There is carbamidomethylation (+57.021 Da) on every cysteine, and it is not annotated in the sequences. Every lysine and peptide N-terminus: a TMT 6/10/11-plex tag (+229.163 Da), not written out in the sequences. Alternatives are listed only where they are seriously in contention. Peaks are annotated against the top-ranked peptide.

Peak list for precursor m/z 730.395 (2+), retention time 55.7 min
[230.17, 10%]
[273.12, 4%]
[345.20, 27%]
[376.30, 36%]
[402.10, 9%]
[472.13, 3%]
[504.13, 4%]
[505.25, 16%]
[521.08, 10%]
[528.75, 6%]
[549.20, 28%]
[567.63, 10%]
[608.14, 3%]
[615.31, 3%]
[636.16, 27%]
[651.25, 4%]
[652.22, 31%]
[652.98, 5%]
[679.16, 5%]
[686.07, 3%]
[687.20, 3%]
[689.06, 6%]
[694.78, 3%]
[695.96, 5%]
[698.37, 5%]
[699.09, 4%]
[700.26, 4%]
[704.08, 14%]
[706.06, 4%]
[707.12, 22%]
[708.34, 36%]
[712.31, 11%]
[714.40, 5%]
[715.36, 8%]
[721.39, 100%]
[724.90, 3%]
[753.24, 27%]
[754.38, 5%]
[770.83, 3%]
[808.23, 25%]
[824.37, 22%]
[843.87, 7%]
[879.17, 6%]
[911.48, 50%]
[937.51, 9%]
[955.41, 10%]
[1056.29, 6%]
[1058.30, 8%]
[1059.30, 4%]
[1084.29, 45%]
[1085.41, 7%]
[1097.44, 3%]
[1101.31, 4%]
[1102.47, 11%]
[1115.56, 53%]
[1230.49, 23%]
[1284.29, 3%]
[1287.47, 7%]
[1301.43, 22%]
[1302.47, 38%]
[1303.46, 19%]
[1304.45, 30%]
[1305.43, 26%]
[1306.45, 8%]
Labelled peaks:
376.30 → y1 +K
505.25 → y2 +E
652.22 → y3 +F
753.24 → y4 +T
824.37 → y5 +A
911.48 → y6 +S
1058.30 → y7 +F
1115.56 → y8 +G
345.20 → b1 +D
402.10 → b2 +G
549.20 → b3 +F
636.16 → b4 +S
707.12 → b5 +A
808.23 → b6 +T
955.41 → b7 +F
1084.29 → b8 +E
1097.44 → y8-H2O
937.51 → b7-H2O
521.08 → a3
608.14 → a4
721.39 → p-H2O 2+
754.38 → y4 isotope
1059.30 → y7 isotope
1085.41 → b8 isotope
Top hit: DGFSATFEK
Confidence: 99%
Molecular formula: C61[13C]8H104N12[15N]2O20; Monoisotopic mass: 1458.7760 Da; Backbone bonds with an ion: 8 of 8; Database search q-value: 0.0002; Protein: PH and SEC7 domain-containing protein 2 (Psd2, Q6P1I6); Protein positions: 132-140; Protein's organism: Mus musculus; Measured neutral mass: 1458.775 Da

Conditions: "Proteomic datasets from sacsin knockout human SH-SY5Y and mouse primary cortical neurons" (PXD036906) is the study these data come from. Derived from Mus musculus. Digestion protease: trypsin. Spectra were acquired by CID fragmentation. MS2 resolution: low (0.5 m/z tolerance).